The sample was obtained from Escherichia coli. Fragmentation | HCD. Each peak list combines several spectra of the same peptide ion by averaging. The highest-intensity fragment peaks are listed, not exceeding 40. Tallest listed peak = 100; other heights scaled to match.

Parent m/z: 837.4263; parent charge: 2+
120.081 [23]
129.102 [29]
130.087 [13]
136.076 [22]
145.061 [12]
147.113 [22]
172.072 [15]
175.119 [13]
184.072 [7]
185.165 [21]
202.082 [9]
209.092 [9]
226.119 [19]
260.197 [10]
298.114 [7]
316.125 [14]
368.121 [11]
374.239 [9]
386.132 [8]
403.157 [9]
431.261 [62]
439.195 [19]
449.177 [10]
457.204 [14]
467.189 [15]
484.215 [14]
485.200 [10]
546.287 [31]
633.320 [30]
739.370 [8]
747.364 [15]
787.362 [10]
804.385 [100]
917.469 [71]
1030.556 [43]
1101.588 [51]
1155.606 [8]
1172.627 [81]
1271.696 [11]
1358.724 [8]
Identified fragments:
mz,ion
147.113,y1
260.197,y2
374.239,y3
431.261,y4
546.287,y5
633.320,y6
747.364,y7
804.385,y8
917.469,y9
1030.556,y10
1101.588,y11
1172.627,y12
1271.696,y13
1358.724,y14
145.061,b2
202.082,b3
316.125,b4
403.157,b5
129.102,y1-H2O
130.087,y1-NH3
787.362,y8-NH3
1155.606,y12-NH3
184.072,b3-H2O
298.114,b4-H2O
386.132,b5-NH3
484.215,b6-H2O
485.200,b6-NH3
739.370,b9-H2O
172.072,internal GN
Peptide candidates:
1. GSGNSVAALLGNSN(deam)GNLK (confident, 99%)
Modified residues: deamidation on N14
Formula: C68H116N22O27
Bonds covered: 16 of 17
Protein's organism: Escherichia coli